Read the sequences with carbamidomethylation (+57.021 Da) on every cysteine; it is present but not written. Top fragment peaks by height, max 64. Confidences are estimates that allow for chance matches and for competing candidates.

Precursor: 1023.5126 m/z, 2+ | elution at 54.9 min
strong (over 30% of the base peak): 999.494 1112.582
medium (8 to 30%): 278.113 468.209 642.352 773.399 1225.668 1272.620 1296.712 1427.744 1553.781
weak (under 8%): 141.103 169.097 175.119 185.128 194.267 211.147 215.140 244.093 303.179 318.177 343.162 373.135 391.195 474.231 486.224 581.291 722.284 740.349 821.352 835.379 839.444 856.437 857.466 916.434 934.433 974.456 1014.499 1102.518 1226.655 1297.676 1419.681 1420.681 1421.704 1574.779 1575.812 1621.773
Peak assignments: 175.119 (y1), 303.179 (y3), 642.352 (y6), 773.399 (y7), 999.494 (y9), 1112.582 (y10), 1225.668 (y11), 1296.712 (y12), 1427.744 (y13), 343.162 (b4), 821.352 (b8), 934.433 (b9), 916.434 (b9-H2O), 1014.499 (p-H2O++), 185.128 (AL internal), 244.093 (GGE internal), 373.135 (GGEE internal)
Possible identities:
#1 VGGEEFMALLPEMPLEGAR, 99%
Theoretical neutral mass: 2044.9962 Da; Explained intensity: 62%; Bonds covered: 10 of 18

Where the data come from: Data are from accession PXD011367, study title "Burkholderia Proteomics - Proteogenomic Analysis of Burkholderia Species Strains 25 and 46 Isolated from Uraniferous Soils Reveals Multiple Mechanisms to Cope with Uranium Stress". The sample derives from Burkholderia sp. H5.7(2011). Sample details: strain: SRS-46; genome: SAMN08567954; material: cells; treatment: untreated (no uranium); dose: 0 µM uranium; time: 1 day; medium: 4 M medium with 0.04% yeast extract. Protease: trypsin. Instrument for these spectra: Q Exactive.